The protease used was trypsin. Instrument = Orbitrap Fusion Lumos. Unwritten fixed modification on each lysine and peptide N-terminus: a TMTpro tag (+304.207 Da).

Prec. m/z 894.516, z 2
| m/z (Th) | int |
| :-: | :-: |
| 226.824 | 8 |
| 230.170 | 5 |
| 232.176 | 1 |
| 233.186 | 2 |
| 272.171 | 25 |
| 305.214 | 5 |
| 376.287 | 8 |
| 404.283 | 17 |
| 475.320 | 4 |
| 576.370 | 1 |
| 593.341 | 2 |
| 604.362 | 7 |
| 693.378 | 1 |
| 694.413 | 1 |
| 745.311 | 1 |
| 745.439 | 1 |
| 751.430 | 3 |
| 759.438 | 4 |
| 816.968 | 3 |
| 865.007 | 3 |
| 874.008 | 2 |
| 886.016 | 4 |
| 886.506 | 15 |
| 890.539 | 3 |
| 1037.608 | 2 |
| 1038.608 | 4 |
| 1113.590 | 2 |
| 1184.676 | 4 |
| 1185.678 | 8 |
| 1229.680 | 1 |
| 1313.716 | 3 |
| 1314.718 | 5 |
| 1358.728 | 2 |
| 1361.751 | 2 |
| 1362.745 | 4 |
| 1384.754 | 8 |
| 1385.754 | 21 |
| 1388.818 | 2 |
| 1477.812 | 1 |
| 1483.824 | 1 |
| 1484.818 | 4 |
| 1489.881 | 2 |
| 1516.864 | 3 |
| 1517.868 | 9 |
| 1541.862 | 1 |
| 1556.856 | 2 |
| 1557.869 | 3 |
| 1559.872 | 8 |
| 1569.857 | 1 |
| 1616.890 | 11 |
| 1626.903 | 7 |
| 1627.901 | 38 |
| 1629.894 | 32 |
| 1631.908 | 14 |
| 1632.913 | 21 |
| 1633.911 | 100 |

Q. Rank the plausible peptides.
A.
1. VAEFFGKEPR [0.99]

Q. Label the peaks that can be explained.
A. 272.171 y2, 305.214 tag ion, 376.287 a1, 404.283 b1, 475.320 b2, 576.370 a3, 604.362 b3, 694.413 b7²⁺, 751.430 b4, 890.539 y5, 1037.608 y6, 1184.676 y7, 1313.716 y8, 1384.754 y9, 1516.864 b8

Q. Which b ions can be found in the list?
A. b1, b2, b3, b4, b7 and b8.